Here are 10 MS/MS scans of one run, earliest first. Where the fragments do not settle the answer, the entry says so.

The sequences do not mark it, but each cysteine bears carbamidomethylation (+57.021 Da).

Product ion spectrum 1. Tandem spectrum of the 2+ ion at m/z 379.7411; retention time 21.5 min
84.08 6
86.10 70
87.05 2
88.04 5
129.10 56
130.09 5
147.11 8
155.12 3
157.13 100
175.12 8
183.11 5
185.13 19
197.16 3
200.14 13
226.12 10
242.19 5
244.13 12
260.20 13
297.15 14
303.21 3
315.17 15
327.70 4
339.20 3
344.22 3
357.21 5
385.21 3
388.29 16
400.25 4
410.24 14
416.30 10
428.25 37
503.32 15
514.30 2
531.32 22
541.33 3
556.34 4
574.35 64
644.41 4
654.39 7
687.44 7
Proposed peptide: ALADKIK
Match confidence: uncertain, 50%
Runners-up: ALADKLK (uncertain, 50%)
The sequence fits with Ile and with Leu.
Fragment annotation (first sequence):
84.08 6 immonium K-NH3
86.10 70 immonium L/I
87.05 2 ?
88.04 5 immonium D
129.10 56 y1-H2O
130.09 5 y1-NH3
147.11 8 y1
155.12 3 ?
157.13 100 a2
175.12 8 ?
183.11 5 ?
185.13 19 b2
197.16 3 ?
200.14 13 ?
226.12 10 ?
242.19 5 y2-H2O
244.13 12 int. DK
260.20 13 y2
297.15 14 ?
303.21 3 ?
315.17 15 int. ADK
327.70 4 ?
339.20 3 ?
344.22 3 y6^2
357.21 5 int. DKI
385.21 3 ?
388.29 16 y3
400.25 4 ?
410.24 14 ?
416.30 10 ?
428.25 37 int. LADK
503.32 15 y4
514.30 2 ?
531.32 22 ?
541.33 3 ?
556.34 4 y5-H2O
574.35 64 y5
644.41 4 ?
654.39 7 ?
687.44 7 y6

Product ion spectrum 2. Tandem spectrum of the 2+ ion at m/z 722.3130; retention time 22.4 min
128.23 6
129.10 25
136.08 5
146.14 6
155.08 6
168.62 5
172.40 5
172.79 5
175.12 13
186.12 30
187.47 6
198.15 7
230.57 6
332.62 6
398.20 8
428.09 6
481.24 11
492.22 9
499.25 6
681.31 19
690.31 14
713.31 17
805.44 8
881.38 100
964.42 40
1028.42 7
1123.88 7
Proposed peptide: ETGKM(ox)PYEAMDR
Match confidence: probable, 90%
Stretches of unproven order: E1-K4, P6-E8, A9-D11
Fragment annotation:
128.23 6 ?
129.10 25 ?
136.08 5 ?
146.14 6 ?
155.08 6 ?
168.62 5 ?
172.40 5 ?
172.79 5 ?
175.12 13 y1
186.12 30 int. GK
187.47 6 ?
198.15 7 ?
230.57 6 ?
332.62 6 ?
398.20 8 b4-H2O
428.09 6 ?
481.24 11 ?
492.22 9 y4
499.25 6 b5-CH4SO
681.31 19 ?
690.31 14 ?
713.31 17 parent-H2O^2
805.44 8 ?
881.38 100 y7
964.42 40 y8-CH4SO
1028.42 7 y8
1123.88 7 ?

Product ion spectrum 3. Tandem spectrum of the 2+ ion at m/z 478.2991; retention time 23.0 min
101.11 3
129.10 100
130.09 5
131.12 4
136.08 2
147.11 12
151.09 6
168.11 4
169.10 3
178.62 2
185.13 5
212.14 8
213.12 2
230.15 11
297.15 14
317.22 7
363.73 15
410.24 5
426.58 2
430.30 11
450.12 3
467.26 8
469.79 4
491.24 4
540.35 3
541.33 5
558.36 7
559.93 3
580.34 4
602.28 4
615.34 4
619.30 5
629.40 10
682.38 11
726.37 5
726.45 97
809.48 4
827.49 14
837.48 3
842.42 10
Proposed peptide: KTASPPVKK
Match confidence: favoured, 70%
Runners-up: KTAPSPVKK (outside chance, 20%)
The order of two neighbouring residues is in doubt.
Fragment annotation (first sequence):
101.11 3 a1
129.10 100 y1-H2O
130.09 5 y1-NH3
131.12 4 ?
136.08 2 ?
147.11 12 y1
151.09 6 ?
168.11 4 ?
169.10 3 ?
178.62 2 ?
185.13 5 ?
212.14 8 b2-H2O
213.12 2 b2-NH3
230.15 11 b2
297.15 14 ?
317.22 7 ?
363.73 15 y7^2
410.24 5 ?
426.58 2 ?
430.30 11 ?
450.12 3 ?
467.26 8 b5-H2O
469.79 4 ?
491.24 4 ?
540.35 3 ?
541.33 5 ?
558.36 7 ?
559.93 3 ?
580.34 4 ?
602.28 4 ?
615.34 4 ?
619.30 5 ?
629.40 10 ?
682.38 11 ?
726.37 5 ?
726.45 97 y7
809.48 4 b8
827.49 14 y8
837.48 3 ?
842.42 10 ?

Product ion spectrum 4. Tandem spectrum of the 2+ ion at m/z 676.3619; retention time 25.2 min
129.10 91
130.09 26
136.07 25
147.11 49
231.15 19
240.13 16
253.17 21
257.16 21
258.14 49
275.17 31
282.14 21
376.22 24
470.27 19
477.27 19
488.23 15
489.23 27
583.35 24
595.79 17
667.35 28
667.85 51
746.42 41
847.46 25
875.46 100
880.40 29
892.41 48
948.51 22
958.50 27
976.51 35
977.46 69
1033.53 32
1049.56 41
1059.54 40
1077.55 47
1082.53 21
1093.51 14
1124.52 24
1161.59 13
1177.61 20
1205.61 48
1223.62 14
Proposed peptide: IRAELYETTQK
Match confidence: secure, 99%
Stretches of unproven order: I1-R2, A3-E4
Fragment annotation:
129.10 91 y1-H2O
130.09 26 y1-NH3
136.07 25 immonium Y
147.11 49 y1
231.15 19 ?
240.13 16 ?
253.17 21 b2-NH3
257.16 21 y2-H2O
258.14 49 y2-NH3
275.17 31 y2
282.14 21 ?
376.22 24 y3
470.27 19 b4
477.27 19 y4
488.23 15 ?
489.23 27 ?
583.35 24 b5
595.79 17 ?
667.35 28 parent-H2O^2
667.85 51 parent-NH3^2
746.42 41 b6
847.46 25 a7
875.46 100 b7
880.40 29 ?
892.41 48 ?
948.51 22 a8
958.50 27 b8-H2O
976.51 35 b8
977.46 69 ?
1033.53 32 ?
1049.56 41 a9
1059.54 40 b9-H2O
1077.55 47 b9
1082.53 21 y9
1093.51 14 ?
1124.52 24 ?
1161.59 13 ?
1177.61 20 a10
1205.61 48 b10
1223.62 14 ?

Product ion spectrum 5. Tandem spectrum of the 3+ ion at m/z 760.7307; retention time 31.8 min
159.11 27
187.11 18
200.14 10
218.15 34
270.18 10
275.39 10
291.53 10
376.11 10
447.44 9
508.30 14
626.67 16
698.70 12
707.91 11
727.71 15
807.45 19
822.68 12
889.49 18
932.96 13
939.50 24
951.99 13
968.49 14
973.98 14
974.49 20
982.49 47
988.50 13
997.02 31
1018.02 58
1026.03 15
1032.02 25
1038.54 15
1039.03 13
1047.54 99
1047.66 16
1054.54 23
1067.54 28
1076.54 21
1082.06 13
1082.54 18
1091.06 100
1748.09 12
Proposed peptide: VSTDTYAEIREERVAVGSVAK
Match confidence: probable, 90%
Stretches of unproven order: T5-Y6, A7-E11, E12-S18
Fragment annotation:
159.11 27 y3^2
187.11 18 b2
200.14 10 y2-H2O
218.15 34 y2
270.18 10 int. VAV
275.39 10 ?
291.53 10 ?
376.11 10 ?
447.44 9 ?
508.30 14 y10^2
626.67 16 ?
698.70 12 y19^3
707.91 11 ?
727.71 15 y20^3
807.45 19 y15^2
822.68 12 ?
889.49 18 ?
932.96 13 ?
939.50 24 y17^2
951.99 13 ?
968.49 14 ?
973.98 14 ?
974.49 20 ?
982.49 47 b18^2
988.50 13 y18-NH3^2
997.02 31 y18^2
1018.02 58 ?
1026.03 15 ?
1032.02 25 b19^2
1038.54 15 y19-H2O^2
1039.03 13 y19-NH3^2
1047.54 99 y19^2
1047.66 16 ?
1054.54 23 ?
1067.54 28 b20^2
1076.54 21 ?
1082.06 13 y20-H2O^2
1082.54 18 y20-NH3^2
1091.06 100 y20^2
1748.09 12 ?

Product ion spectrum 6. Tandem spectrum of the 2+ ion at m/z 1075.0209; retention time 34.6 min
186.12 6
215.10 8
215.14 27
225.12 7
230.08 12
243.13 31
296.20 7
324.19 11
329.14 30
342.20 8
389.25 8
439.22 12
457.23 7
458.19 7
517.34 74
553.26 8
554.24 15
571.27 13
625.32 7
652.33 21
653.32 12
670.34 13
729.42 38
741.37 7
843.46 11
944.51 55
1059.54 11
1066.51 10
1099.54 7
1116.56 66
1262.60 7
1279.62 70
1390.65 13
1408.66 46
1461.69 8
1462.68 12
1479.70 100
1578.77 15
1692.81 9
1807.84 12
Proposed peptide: ELVDNVAEYGDTNPDTRLK
Match confidence: secure, 99%
Stretches of unproven order: E1-L2, P14-D15, T16-K19
Fragment annotation:
186.12 6 ?
215.10 8 int. VD
215.14 27 a2
225.12 7 b2-H2O
230.08 12 int. DN
243.13 31 b2
296.20 7 ?
324.19 11 b3-H2O
329.14 30 int. VDN
342.20 8 b3
389.25 8 ?
439.22 12 b4-H2O
457.23 7 b4
458.19 7 ?
517.34 74 y4
553.26 8 b5-H2O
554.24 15 b5-NH3
571.27 13 b5
625.32 7 ?
652.33 21 b6-H2O
653.32 12 b6-NH3
670.34 13 b6
729.42 38 y6
741.37 7 b7
843.46 11 y7
944.51 55 y8
1059.54 11 y9
1066.51 10 parent-NH3^2
1099.54 7 y10-NH3
1116.56 66 y10
1262.60 7 y11-NH3
1279.62 70 y11
1390.65 13 y12-H2O
1408.66 46 y12
1461.69 8 y13-H2O
1462.68 12 y13-NH3
1479.70 100 y13
1578.77 15 y14
1692.81 9 y15
1807.84 12 y16

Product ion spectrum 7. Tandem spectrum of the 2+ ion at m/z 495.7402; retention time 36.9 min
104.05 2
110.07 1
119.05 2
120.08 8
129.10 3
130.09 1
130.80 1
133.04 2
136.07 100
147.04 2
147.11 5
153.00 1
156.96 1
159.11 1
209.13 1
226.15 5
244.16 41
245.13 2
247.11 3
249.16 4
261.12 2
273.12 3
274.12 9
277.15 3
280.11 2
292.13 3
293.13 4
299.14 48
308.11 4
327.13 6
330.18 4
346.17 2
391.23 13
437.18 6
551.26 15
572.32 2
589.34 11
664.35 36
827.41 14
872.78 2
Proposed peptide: YYICFPK
Match confidence: secure, 99%
Stretches of unproven order: none
Fragment annotation:
104.05 2 ?
110.07 1 ?
119.05 2 ?
120.08 8 immonium F
129.10 3 y1-H2O
130.09 1 y1-NH3
130.80 1 ?
133.04 2 immonium C(cam)
136.07 100 immonium Y
147.04 2 ?
147.11 5 y1
153.00 1 ?
156.96 1 ?
159.11 1 ?
209.13 1 ?
226.15 5 y2-H2O
244.16 41 y2
245.13 2 int. FP
247.11 3 ?
249.16 4 int. YI-CO
261.12 2 ?
273.12 3 ?
274.12 9 int. IC
277.15 3 int. YI
280.11 2 int. CF-CO
292.13 3 ?
293.13 4 ?
299.14 48 a2
308.11 4 int. CF
327.13 6 b2
330.18 4 ?
346.17 2 ?
391.23 13 y3
437.18 6 int. YIC
551.26 15 y4
572.32 2 ?
589.34 11 ?
664.35 36 y5
827.41 14 y6
872.78 2 ?

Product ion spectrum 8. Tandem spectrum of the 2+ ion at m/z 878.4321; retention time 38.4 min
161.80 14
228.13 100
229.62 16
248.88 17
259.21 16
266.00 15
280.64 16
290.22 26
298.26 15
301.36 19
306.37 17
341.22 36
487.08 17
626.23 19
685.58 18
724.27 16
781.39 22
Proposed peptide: LNIVYENEPYLM(ox)NK
Match confidence: uncertain, 60%
Fragment annotation:
161.80 14 ?
228.13 100 b2
229.62 16 ?
248.88 17 ?
259.21 16 ?
266.00 15 ?
280.64 16 ?
290.22 26 ?
298.26 15 ?
301.36 19 ?
306.37 17 ?
341.22 36 b3
487.08 17 ?
626.23 19 ?
685.58 18 ?
724.27 16 ?
781.39 22 y6

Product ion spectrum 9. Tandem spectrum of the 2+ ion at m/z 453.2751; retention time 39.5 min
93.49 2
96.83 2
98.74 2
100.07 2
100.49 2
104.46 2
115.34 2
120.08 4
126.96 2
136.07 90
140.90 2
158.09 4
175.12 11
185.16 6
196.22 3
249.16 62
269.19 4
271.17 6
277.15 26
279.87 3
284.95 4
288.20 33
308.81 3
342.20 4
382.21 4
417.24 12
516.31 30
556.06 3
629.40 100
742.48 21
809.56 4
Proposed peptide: YLLVELR
Match confidence: secure, 99%
Stretches of unproven order: none
Fragment annotation:
93.49 2 ?
96.83 2 ?
98.74 2 ?
100.07 2 ?
100.49 2 ?
104.46 2 ?
115.34 2 ?
120.08 4 ?
126.96 2 ?
136.07 90 immonium Y
140.90 2 ?
158.09 4 y1-NH3
175.12 11 y1
185.16 6 ?
196.22 3 ?
249.16 62 a2
269.19 4 ?
271.17 6 y2-NH3
277.15 26 b2
279.87 3 ?
284.95 4 ?
288.20 33 y2
308.81 3 ?
342.20 4 int. LVE
382.21 4 ?
417.24 12 y3
516.31 30 y4
556.06 3 ?
629.40 100 y5
742.48 21 y6
809.56 4 ?

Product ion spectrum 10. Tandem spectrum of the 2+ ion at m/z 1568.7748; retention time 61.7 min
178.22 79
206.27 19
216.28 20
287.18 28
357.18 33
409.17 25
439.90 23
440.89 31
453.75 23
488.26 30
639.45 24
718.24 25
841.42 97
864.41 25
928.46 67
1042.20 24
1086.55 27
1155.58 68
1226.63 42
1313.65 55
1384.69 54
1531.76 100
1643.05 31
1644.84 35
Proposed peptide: SSVQEVYASIEADLIFASANLSPNAAQQGR
Match confidence: probable, 90%
Stretches of unproven order: S1-A8, S9-L14, S18-A19, N20-L21, P23-A26, Q27-R30
Fragment annotation:
178.22 79 ?
206.27 19 ?
216.28 20 ?
287.18 28 ?
357.18 33 int. VQE
409.17 25 ?
439.90 23 ?
440.89 31 ?
453.75 23 ?
488.26 30 y4
639.45 24 ?
718.24 25 ?
841.42 97 y8
864.41 25 b8
928.46 67 y9
1042.20 24 ?
1086.55 27 ?
1155.58 68 y11
1226.63 42 ?
1313.65 55 y13
1384.69 54 y14
1531.76 100 y15
1643.05 31 ?
1644.84 35 y16

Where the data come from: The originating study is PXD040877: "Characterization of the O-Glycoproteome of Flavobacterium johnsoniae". The sample comes from Flavobacterium johnsoniae UW101. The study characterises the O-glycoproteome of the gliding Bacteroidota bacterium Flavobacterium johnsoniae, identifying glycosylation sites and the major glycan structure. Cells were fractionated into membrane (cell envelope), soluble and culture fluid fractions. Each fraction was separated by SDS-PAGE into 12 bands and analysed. Recorded for this sample: strain: UW101; extract: SDS-PAGE gel bands, trypsin digest. The enzyme used for digestion was trypsin. The measurements were made on Orbitrap Fusion Lumos.